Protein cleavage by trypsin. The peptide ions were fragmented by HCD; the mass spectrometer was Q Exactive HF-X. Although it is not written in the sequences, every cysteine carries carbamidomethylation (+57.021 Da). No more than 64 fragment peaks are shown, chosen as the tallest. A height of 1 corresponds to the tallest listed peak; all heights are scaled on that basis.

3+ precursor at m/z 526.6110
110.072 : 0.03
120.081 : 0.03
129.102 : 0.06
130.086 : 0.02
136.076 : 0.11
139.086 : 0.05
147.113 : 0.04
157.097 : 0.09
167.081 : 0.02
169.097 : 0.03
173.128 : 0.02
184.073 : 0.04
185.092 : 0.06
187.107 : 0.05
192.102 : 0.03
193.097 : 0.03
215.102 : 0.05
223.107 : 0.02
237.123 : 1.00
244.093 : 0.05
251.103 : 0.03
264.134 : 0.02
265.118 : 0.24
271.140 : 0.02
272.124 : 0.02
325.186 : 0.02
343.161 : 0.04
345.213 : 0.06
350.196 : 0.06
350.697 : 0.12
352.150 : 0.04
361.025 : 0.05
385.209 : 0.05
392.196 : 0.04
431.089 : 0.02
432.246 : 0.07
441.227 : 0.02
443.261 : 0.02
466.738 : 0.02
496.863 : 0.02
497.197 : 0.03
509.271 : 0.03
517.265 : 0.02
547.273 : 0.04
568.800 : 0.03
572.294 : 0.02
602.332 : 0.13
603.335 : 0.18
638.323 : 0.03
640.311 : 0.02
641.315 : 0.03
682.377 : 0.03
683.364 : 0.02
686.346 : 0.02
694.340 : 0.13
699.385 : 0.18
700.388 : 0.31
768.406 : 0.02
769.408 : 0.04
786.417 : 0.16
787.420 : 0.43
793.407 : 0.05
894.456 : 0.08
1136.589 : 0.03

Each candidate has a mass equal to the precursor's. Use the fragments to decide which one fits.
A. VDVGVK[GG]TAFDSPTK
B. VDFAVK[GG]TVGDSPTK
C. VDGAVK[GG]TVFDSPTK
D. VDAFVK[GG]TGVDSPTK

Candidate C: VDGAVK[GG]TVFDSPTK. The b and y ions that match come to 7 for A, 6 for B, 12 for C and 7 for D.

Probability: 99%
Peak labels:
- 694.340: y6
- 894.456: y8
- 432.246: y4
- 345.213: y3
- 129.102: y1-H2O
- 215.102: b2
- 793.407: y7
- 187.107: a2
- 147.113: y1
- 547.273: y5
- 343.161: b4
- 120.081: immonium F
- 1136.589: y9
- 568.800: y9 2+
- 272.124: b3
- 130.086: y1-NH3
Likely also present: TYSPPLNMK (2+), giving b2 265.118, b3 352.150, y3 392.196, y5 602.332, y6 699.385, y7 786.417